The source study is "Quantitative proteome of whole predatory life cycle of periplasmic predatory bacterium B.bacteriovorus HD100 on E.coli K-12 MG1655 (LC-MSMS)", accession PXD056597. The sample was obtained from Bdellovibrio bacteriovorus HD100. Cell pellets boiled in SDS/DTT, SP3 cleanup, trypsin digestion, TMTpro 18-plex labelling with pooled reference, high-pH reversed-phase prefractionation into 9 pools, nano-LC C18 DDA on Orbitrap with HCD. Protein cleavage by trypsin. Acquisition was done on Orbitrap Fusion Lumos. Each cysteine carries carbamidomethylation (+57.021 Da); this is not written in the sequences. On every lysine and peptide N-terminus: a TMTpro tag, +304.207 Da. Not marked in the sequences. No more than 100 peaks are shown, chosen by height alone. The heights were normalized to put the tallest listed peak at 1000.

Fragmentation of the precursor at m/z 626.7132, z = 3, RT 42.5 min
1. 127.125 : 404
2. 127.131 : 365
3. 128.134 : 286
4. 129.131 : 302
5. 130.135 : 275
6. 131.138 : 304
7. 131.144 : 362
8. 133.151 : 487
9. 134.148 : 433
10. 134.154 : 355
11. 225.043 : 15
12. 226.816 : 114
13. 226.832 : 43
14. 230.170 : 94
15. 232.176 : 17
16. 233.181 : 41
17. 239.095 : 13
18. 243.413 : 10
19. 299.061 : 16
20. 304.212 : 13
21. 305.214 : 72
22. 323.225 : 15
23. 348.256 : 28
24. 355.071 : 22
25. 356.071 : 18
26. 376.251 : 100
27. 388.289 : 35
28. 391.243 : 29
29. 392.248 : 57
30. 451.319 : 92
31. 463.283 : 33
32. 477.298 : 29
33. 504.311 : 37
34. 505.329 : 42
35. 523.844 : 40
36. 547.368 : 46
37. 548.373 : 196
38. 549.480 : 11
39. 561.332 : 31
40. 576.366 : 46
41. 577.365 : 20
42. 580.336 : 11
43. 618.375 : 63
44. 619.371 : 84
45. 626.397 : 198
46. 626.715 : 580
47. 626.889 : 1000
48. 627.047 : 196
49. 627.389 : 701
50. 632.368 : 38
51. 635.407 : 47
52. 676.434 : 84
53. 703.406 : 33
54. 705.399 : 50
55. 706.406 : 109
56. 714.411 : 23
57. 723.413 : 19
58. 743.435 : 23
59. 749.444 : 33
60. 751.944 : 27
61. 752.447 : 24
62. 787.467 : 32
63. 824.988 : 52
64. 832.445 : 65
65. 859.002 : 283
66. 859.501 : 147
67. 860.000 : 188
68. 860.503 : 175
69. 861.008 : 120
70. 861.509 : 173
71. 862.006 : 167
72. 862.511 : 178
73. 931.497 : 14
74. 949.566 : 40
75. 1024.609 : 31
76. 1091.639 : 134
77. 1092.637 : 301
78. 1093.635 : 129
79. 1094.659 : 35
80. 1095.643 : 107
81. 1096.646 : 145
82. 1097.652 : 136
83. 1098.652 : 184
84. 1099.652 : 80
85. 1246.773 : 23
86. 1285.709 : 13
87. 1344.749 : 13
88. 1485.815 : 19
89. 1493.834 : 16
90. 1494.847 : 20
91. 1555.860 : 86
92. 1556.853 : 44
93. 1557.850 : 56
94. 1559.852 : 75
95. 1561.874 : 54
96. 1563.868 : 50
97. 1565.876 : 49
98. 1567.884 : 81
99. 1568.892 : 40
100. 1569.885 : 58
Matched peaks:
- 451.319: y1+
- 523.844: y3++
- 1246.773: y5+
- 751.944: y8++
- 376.251: b1+
- 504.311: b2+
- 561.332: b3+
- 632.368: b4+
- 703.406: b5+
- 832.445: b6+
- 714.411: b8++
- 743.435: y8-NH3++
- 705.399: b8-H2O++
- 348.256: a1+
- 626.715: precursor+++
- 305.214: cleaved tag
- 127.125: reporter ion
- 127.131: reporter ion
- 128.134: reporter ion
- 129.131: reporter ion
- 130.135: reporter ion
- 131.138: reporter ion
- 131.144: reporter ion
- 133.151: reporter ion
- 134.148: reporter ion
- 134.154: reporter ion
- 627.047: precursor+++ 13C
- 752.447: y8++ 13C
Ranked matches:
#1 AQGAAEYKK	99%
Molecular formula: C66[13C]21H143N15[15N]6O23; Calculated monoisotopic mass: 1877.1192 Da; Share of listed intensity explained: 42%; Bonds covered: 7 of 8; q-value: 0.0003; Organism: Bdellovibrio bacteriovorus